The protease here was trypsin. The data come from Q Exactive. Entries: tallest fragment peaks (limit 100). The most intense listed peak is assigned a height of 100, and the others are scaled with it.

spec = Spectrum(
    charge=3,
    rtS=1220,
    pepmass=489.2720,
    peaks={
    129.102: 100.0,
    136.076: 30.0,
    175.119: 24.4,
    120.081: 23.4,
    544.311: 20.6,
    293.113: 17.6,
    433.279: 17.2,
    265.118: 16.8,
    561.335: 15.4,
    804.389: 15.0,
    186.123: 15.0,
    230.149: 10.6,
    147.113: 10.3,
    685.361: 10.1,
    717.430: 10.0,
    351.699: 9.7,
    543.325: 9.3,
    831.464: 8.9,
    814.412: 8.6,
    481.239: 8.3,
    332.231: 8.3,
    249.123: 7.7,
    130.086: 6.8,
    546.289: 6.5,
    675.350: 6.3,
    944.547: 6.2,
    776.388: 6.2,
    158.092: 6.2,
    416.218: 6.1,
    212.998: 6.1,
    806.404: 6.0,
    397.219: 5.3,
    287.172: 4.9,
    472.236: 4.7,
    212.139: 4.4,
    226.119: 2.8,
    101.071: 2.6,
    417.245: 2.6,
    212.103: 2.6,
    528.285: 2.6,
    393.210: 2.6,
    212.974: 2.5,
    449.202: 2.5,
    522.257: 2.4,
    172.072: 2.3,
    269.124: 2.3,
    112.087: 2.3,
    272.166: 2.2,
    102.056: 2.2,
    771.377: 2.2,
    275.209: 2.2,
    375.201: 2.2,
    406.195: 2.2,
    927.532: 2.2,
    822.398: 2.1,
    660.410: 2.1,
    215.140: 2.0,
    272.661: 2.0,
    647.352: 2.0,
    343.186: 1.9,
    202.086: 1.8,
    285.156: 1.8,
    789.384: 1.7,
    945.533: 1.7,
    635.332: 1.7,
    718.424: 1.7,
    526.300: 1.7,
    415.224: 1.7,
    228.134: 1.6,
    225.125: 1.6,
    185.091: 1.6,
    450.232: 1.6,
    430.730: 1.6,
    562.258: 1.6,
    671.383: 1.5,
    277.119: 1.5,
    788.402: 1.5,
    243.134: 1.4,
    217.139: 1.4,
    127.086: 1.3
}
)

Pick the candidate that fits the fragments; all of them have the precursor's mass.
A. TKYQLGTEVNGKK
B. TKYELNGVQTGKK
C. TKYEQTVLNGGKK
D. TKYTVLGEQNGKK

It's B: TKYELNGVQTGKK. Ion types: b and y; matched: 6 for A, 16 for B, 7 for C and 5 for D.

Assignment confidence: 0.99
Interpreted peaks:
| m/z | ion |
|---|---|
| 101.071 | imm(Q) |
| 102.056 | imm(E) |
| 129.102 | y1-H2O |
| 130.086 | y1-NH3 |
| 136.076 | imm(Y) |
| 147.113 | y1 |
| 212.139 | b2-H2O |
| 217.139 | y4 2+ |
| 230.149 | b2 |
| 272.166 | y5-H2O 2+ |
| 272.661 | y5-NH3 2+ |
| 275.209 | y2 |
| 285.156 | int. LNG |
| 287.172 | int. TGK |
| 332.231 | y3 |
| 375.201 | b6 2+ |
| 393.210 | b3 |
| 406.195 | int. YEL |
| 433.279 | y4 |
| 522.257 | b4 |
| 543.325 | y5-H2O |
| 544.311 | y5-NH3 |
| 561.335 | y5 |
| 635.332 | b5 |
| 660.410 | y6 |
| 717.430 | y7 |
| 788.402 | b7-H2O |
| 789.384 | b7-NH3 |
| 806.404 | b7 |
| 831.464 | y8 |
| 927.532 | y9-NH3 |
| 944.547 | y9 |